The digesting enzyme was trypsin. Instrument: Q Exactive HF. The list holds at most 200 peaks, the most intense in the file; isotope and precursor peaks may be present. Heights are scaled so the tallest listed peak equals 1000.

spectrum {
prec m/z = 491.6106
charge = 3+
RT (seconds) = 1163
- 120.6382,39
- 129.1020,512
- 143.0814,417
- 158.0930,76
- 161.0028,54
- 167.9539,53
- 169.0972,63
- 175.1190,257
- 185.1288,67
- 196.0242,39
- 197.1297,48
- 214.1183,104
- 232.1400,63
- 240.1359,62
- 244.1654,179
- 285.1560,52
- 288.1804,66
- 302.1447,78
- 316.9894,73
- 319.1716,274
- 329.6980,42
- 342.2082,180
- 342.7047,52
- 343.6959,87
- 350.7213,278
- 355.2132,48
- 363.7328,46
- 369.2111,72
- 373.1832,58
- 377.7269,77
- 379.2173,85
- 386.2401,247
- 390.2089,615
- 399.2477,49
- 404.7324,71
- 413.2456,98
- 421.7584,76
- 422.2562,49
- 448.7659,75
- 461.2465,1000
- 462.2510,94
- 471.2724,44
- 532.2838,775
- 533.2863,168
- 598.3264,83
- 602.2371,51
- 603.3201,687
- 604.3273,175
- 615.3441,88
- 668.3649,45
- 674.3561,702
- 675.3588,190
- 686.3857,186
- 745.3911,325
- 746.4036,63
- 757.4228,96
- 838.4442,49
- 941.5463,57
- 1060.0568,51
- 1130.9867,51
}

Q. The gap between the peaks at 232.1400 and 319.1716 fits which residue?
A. The gap comes to 87.0316. The residue that fits is serine (S), residue mass 87.0320.

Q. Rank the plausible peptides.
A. KTKEQIAAAAAASGR (almost certain, 99%)

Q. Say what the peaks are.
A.
461.2465  y5
532.2838  y6
674.3561  y8
603.3201  y7
390.2089  y4
143.0814  int(AA)
745.3911  y9
319.1716  y3
175.1190  y1
675.3588  y8+i
604.3273  y7+i
533.2863  y6+i
214.1183  int(AAA)
462.2510  y5+i
615.3441  b5
302.1447  y3-17
158.0930  y1-17
185.1288  int(IA)
232.1400  y2
373.1832  y4-17
941.5463  b9
285.1560  int(AAAA)
471.2724  b9(2+)

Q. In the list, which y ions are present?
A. y1, y2, y3, y4, y5, y6, y7, y8 and y9.

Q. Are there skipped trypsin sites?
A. Number missed: 2, directly after K1 and K3.

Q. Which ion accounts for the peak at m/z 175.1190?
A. The ion y1 accounts for m/z 175.1190: the last residue (R), charge 1+.

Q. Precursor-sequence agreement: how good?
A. From the calculated m/z, 491.6108, an error of -0.5 ppm follows.